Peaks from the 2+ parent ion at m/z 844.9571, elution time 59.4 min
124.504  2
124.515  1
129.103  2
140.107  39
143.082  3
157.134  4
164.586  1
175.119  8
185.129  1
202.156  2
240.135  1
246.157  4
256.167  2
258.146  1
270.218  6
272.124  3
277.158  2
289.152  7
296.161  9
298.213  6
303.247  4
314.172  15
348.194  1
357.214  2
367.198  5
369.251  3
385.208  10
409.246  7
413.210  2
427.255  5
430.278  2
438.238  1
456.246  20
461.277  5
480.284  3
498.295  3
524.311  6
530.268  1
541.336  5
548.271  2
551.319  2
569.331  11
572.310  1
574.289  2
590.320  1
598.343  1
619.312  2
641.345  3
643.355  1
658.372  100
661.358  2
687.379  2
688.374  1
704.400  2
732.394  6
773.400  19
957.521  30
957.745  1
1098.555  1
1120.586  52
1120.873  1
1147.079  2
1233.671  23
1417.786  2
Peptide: AAEK(prop)LYLADPMK(prop)AR
Estimated confidence: probable
Not ruled out: none in contention
Calculated monoisotopic mass: 1687.8967 Da
Precursor mass error: +1.7 ppm
Matched intensity: 80%
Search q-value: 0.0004
From protein: Signal recognition particle 9 kDa protein (SRP9, P49458)
Position in protein: 13-26
Measured neutral mass: 1687.900 Da
Stretches of unproven order: L7-A8, P10-M11
Peak identities:
175.119,y(1)
246.157,y(2)
430.278,y(3)
658.372,y(5)
773.400,y(6)
957.521,y(8)
1120.586,y(9)
1233.671,y(10)
1417.786,y(11)
143.082,b(2)
272.124,b(3)
456.246,b(4)
569.331,b(5)
732.394,b(6)
641.345,y(5)-NH3
438.238,b(4)-H2O
551.319,b(5)-H2O
541.336,a(5)
704.400,a(6)
157.134,int. LA-CO
185.129,int. LA
256.167,int. K(prop)A
270.218,int. K(prop)L-CO
277.158,int. LY
296.161,int. EK(prop)-H2O
298.213,int. K(prop)L
314.172,int. EK(prop)
348.194,int. YLA
367.198,int. AEK(prop)-H2O
385.208,int. AEK(prop)
409.246,int. EK(prop)L-H2O
427.255,int. EK(prop)L
461.277,int. K(prop)LY
498.295,int. AEK(prop)L
590.320,int. EK(prop)LY

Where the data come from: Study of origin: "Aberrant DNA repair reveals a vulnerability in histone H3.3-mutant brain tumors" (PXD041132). Source species: Homo sapiens. Sample conditions: strain: U2OS; material: cells (histone gel bands from total extract). Enzyme used for proteolysis: trypsin. These are HCD spectra acquired on Q Exactive HF.